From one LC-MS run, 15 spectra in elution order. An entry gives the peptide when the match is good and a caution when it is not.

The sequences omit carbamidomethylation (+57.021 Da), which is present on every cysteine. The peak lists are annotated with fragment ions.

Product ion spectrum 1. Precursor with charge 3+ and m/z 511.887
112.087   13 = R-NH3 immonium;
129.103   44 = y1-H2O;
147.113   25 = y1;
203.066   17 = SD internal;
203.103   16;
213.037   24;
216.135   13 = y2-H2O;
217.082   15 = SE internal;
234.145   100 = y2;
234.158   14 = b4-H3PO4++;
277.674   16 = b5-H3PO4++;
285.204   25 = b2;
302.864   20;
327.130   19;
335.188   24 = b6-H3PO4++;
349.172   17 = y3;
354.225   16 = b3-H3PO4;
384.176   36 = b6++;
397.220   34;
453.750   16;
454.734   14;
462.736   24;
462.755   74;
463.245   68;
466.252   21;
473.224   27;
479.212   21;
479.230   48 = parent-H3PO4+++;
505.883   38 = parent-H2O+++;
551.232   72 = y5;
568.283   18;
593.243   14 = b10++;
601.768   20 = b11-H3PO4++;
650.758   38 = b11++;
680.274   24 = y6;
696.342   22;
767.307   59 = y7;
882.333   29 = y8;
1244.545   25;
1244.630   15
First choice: RKS[Phospho]LSDSESDDSK
Assignment confidence: probable

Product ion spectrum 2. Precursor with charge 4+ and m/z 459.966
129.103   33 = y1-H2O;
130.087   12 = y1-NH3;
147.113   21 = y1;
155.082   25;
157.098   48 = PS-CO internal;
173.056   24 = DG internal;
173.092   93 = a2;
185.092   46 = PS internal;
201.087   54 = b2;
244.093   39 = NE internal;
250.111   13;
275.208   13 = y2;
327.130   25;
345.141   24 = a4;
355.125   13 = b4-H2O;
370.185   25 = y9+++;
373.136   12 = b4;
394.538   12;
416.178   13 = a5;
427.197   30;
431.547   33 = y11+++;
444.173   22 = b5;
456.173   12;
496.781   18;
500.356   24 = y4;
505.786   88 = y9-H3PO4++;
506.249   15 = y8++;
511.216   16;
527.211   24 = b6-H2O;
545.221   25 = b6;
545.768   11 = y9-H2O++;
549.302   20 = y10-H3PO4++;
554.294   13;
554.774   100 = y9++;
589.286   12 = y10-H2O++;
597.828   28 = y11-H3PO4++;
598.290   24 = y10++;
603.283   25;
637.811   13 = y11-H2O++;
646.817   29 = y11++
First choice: AEDGATPSPSNET[Phospho]PKKK
Assignment confidence: favoured
Lower-ranked matches: AEDGATPSPS[Phospho]NETPKKK [outside chance]
Localization is not certain.

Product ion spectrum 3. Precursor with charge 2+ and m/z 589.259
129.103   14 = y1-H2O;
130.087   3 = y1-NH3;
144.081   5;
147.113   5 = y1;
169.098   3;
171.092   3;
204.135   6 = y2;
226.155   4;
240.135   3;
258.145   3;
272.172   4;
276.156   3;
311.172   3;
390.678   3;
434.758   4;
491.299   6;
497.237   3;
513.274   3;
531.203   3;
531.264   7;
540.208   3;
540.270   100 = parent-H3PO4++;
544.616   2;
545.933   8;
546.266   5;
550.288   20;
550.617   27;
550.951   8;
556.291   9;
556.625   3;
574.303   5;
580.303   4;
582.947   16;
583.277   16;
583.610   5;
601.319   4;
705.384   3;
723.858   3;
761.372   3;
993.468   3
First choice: RPASMYS[Phospho]TGK
Assignment confidence: outside chance
Lower-ranked matches: RPASMY[Phospho]STGK [outside chance]; RPAS[Phospho]MYSTGK [outside chance]; RPASMYST[Phospho]GK [outside chance]
Localization is not certain.

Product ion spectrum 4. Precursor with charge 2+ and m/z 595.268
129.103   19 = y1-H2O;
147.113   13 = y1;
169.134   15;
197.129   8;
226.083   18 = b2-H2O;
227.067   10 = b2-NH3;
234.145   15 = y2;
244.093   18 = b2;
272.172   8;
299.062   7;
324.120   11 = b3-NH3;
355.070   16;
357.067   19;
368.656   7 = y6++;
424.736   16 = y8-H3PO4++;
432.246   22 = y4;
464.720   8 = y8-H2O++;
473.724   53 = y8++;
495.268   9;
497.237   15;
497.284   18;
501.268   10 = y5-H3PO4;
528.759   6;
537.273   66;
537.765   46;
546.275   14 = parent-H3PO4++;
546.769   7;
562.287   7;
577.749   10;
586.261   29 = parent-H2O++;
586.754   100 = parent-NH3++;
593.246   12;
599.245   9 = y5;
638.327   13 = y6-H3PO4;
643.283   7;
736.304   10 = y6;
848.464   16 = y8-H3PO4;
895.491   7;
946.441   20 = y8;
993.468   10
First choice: QDPLHS[Phospho]PTSK
Assignment confidence: secure

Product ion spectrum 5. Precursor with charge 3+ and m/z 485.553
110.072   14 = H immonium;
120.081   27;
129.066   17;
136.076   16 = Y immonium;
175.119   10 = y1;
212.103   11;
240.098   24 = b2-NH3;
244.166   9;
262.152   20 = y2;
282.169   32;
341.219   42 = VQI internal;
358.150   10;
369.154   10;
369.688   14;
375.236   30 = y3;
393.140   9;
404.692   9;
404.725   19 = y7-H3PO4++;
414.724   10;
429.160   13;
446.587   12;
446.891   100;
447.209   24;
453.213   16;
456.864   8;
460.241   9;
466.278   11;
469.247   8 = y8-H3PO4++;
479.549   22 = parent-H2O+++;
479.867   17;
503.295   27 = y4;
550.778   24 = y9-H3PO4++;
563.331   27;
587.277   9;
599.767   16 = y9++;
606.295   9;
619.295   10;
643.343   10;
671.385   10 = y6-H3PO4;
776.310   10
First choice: QQYEHS[Phospho]VQISR
Assignment confidence: secure

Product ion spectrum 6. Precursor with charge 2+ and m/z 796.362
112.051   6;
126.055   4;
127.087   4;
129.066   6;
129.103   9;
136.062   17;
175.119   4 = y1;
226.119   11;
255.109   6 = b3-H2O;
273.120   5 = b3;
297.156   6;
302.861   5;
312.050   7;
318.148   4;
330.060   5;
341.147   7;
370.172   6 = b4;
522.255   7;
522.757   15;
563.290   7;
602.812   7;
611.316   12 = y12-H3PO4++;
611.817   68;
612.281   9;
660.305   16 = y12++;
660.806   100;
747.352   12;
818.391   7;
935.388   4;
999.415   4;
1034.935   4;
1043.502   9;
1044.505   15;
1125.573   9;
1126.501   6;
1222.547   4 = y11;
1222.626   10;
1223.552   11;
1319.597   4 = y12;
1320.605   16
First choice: GSQPPPAAES[Phospho]QSSLR
Assignment confidence: outside chance
Lower-ranked matches: GSQPPPAAESQSS[Phospho]LR [outside chance]; GSQPPPAAESQS[Phospho]SLR [outside chance]
Localization is not certain.

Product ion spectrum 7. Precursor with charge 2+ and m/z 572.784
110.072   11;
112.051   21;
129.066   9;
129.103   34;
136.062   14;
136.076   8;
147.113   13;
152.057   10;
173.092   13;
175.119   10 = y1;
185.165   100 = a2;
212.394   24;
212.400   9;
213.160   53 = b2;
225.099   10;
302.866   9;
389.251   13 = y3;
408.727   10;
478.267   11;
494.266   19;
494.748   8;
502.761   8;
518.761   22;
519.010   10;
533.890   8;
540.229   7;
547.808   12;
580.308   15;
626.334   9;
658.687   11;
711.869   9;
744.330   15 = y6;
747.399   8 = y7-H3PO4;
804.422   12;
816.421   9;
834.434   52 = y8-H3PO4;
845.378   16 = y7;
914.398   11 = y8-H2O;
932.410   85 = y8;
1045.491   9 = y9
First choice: VLSTS[Phospho]STLTR
Assignment confidence: uncertain
Lower-ranked matches: VLSTSS[Phospho]TLTR [outside chance]; VLSTSST[Phospho]LTR [outside chance]
Localization is not certain.

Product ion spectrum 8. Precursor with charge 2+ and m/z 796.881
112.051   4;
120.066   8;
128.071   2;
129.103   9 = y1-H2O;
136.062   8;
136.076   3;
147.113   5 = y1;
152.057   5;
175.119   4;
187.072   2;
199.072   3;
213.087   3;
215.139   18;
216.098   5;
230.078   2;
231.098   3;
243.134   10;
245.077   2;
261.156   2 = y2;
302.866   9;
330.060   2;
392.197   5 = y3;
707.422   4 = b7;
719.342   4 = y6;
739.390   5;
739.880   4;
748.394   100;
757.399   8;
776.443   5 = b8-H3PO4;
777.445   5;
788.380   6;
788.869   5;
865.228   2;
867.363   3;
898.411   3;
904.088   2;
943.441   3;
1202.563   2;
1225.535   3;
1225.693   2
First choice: RAPSPVVS[Phospho]PTEMNK
Assignment confidence: probable

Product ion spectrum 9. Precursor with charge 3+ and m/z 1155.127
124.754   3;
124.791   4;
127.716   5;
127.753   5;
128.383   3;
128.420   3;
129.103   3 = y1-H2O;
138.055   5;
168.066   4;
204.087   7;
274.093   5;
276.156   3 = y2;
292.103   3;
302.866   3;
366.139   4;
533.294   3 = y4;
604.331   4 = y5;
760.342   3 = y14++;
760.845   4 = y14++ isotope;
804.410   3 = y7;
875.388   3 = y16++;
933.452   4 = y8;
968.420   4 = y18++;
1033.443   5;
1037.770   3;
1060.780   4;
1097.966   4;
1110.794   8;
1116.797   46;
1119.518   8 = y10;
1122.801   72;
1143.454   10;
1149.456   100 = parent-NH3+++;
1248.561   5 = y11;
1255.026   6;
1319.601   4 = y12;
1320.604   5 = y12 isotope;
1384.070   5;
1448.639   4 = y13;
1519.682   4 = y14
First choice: EGSS[Phospho]EKEEGEQEEGETEAEAEGEEAEAKEEK
Assignment confidence: uncertain
Lower-ranked matches: EGS[Phospho]SEKEEGEQEEGETEAEAEGEEAEAKEEK [uncertain]
Localization is not certain.

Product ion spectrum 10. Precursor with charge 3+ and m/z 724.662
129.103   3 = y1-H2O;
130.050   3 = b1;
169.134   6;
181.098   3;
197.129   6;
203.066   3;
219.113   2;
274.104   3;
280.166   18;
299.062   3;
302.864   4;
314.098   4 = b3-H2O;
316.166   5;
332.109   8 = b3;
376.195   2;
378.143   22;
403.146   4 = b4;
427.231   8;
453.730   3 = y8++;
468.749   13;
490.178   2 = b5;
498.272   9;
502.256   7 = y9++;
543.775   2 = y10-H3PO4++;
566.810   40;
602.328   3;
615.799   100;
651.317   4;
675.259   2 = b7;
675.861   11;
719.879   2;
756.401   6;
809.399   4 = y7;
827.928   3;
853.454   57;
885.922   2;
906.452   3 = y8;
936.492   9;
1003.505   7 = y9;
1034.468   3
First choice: [Acetyl]-SSDASQGVITT[Phospho]PPPPSM[Oxidation]PHK
Assignment confidence: probable

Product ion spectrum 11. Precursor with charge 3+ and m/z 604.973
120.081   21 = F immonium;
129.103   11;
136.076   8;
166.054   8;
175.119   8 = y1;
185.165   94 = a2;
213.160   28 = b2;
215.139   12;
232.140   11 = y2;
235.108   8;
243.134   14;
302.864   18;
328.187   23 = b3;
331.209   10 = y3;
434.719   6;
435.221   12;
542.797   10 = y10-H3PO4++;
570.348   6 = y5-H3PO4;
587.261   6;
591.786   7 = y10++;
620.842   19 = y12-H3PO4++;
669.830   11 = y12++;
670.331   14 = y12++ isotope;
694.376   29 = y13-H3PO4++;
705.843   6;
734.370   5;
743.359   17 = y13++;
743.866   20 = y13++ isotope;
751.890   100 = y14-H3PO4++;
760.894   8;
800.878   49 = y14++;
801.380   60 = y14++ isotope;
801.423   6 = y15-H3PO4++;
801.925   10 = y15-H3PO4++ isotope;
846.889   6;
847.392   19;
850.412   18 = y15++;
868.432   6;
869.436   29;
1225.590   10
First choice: LVDFGVSAQLDRT[Phospho]VGR
Assignment confidence: uncertain
Lower-ranked matches: LVDFGVS[Phospho]AQLDRTVGR [uncertain]
Localization is not certain.

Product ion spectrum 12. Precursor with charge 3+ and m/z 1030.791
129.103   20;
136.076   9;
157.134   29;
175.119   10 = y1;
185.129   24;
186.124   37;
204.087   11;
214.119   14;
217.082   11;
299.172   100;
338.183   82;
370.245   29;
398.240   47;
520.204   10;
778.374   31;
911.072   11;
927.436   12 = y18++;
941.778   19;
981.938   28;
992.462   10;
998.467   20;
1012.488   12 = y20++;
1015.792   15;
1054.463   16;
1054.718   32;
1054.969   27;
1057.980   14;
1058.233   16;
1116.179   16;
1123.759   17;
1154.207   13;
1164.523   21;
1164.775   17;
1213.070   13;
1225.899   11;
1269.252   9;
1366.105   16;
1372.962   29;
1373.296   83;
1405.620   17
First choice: S[Phospho]TPTAEAEEAGIGDTPSLEDEAAGHVTQAR
Assignment confidence: uncertain
Lower-ranked matches: ST[Phospho]PTAEAEEAGIGDTPSLEDEAAGHVTQAR [outside chance]
Localization is not certain.

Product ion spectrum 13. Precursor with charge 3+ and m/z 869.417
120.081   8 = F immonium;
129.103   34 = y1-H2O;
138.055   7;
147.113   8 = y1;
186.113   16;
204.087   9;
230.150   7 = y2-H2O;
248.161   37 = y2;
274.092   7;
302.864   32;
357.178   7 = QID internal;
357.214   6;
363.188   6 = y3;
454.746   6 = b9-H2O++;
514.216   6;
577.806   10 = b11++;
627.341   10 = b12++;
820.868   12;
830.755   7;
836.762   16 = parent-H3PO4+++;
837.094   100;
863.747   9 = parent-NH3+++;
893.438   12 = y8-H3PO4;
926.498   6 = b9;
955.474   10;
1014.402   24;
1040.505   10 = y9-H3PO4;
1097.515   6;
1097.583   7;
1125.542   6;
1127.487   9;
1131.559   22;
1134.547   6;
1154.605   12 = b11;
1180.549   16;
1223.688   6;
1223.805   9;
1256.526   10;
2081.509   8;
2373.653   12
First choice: KLGDVSPTQIDVSQFGS[Phospho]FKEDTK
Assignment confidence: probable

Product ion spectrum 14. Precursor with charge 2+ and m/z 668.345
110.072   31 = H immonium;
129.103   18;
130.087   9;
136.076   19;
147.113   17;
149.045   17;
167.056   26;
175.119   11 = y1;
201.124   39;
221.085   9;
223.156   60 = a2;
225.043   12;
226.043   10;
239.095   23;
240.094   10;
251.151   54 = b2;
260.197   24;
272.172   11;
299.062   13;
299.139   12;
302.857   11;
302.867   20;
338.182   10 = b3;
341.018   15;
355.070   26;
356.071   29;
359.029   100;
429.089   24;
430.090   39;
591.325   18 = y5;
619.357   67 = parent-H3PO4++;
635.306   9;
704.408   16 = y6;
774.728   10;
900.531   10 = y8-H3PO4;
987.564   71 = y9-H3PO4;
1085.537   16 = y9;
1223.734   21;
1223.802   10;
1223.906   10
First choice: HISLT[Phospho]LPATFR
Assignment confidence: probable

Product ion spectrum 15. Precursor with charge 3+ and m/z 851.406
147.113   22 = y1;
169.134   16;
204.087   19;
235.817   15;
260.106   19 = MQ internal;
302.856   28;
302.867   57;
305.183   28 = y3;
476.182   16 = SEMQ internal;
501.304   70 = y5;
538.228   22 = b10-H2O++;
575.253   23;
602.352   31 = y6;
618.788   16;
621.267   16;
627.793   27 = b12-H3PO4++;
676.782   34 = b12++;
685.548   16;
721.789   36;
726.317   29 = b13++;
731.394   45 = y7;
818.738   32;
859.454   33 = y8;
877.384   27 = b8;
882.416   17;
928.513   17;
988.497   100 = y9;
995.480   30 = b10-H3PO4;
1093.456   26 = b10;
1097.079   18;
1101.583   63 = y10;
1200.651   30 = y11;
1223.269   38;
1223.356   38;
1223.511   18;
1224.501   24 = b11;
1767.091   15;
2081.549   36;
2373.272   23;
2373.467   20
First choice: SSVSHS[Phospho]VLSEMQVIEQETPVSAK
Assignment confidence: outside chance
Lower-ranked matches: S[Phospho]SVSHSVLSEMQVIEQETPVSAK [outside chance]; SSVS[Phospho]HSVLSEMQVIEQETPVSAK [outside chance]; SS[Phospho]VSHSVLSEMQVIEQETPVSAK [outside chance]
Localization is not certain.

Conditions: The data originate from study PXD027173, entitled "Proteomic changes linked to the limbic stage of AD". The biological source of the sample is Homo sapiens. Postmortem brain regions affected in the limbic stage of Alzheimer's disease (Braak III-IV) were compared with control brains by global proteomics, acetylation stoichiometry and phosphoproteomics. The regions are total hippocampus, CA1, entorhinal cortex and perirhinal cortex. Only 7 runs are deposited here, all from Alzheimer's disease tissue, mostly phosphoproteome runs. The digestion used trypsin. Peptides were fragmented with HCD and the spectra were recorded on Q Exactive HF.